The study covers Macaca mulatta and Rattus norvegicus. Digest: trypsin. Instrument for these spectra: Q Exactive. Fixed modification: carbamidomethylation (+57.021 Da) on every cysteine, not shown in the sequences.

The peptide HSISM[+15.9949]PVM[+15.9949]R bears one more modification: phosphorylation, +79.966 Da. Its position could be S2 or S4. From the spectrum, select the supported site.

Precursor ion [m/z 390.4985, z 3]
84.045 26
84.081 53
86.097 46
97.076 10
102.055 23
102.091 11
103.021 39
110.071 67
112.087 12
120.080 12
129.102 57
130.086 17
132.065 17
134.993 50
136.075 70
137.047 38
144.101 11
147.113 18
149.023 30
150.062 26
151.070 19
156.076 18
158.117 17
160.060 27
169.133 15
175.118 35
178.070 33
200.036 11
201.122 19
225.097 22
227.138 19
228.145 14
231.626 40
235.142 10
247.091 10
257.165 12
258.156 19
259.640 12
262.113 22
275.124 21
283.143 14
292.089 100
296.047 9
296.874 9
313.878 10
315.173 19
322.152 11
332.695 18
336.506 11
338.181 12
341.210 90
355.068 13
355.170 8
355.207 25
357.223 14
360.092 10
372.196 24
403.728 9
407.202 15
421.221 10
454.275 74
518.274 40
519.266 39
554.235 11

The modification is located at S4, i.e. HSIS[+79.9663]M[+15.9949]PVM[+15.9949]R. The ions b2 at 225.097 and b3 at 338.181 fit S4 and not S2.

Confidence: fairly high, 95%
Assignments:
454.275  y4-CH4SO
110.071  imm. H
86.097  imm. L/I
518.274  y4
175.118  y1
225.097  b2
258.156  y2-CH4SO
407.202  b4-H3PO4
357.223  y3-CH4SO
338.181  b3
112.087  imm. R-NH3
259.640  y4^2+
322.152  y2
554.235  b5-H3PO4
421.221  y3